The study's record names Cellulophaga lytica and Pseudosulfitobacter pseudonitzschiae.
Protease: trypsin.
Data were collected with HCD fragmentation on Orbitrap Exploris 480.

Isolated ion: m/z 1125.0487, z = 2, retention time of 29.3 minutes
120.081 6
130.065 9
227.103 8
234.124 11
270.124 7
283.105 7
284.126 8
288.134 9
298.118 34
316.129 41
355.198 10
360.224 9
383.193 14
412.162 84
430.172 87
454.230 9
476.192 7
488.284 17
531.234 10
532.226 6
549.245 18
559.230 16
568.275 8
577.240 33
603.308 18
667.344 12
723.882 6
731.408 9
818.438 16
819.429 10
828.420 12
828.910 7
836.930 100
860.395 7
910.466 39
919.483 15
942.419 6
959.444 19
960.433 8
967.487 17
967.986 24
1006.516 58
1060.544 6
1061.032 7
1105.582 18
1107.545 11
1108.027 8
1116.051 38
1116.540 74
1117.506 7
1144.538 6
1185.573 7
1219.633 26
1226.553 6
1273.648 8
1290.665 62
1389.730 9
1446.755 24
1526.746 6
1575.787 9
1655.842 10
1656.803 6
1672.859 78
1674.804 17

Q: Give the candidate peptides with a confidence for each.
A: EWNFPEGVANVSTSKDQNVK, probability 0.99

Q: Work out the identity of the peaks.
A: 120.081 F immonium | 227.103 internal PE | 284.126 internal PEG | 288.134 a2 | 298.118 b2-H2O | 316.129 b2 | 360.224 y3 | 383.193 internal PEGV | 412.162 b3-H2O | 430.172 b3 | 454.230 internal PEGVA | 488.284 y4 | 549.245 a4 | 559.230 b4-H2O | 568.275 internal PEGVAN | 577.240 b4 | 603.308 y5 | 723.882 y14++ | 731.408 y6 | 818.438 y7 | 828.420 y16-NH3++ | 836.930 y16++ | 910.466 y17++ | 919.483 y8 | 967.487 y18++ | 967.986 y18++ iso1 | 1006.516 y9 | 1105.582 y10 | 1116.051 prec-H2O++ | 1116.540 prec-NH3++ | 1219.633 y11 | 1226.553 b11-NH3 | 1273.648 y12-NH3 | 1290.665 y12 | 1389.730 y13 | 1446.755 y14 | 1575.787 y15 | 1655.842 y16-NH3 | 1672.859 y16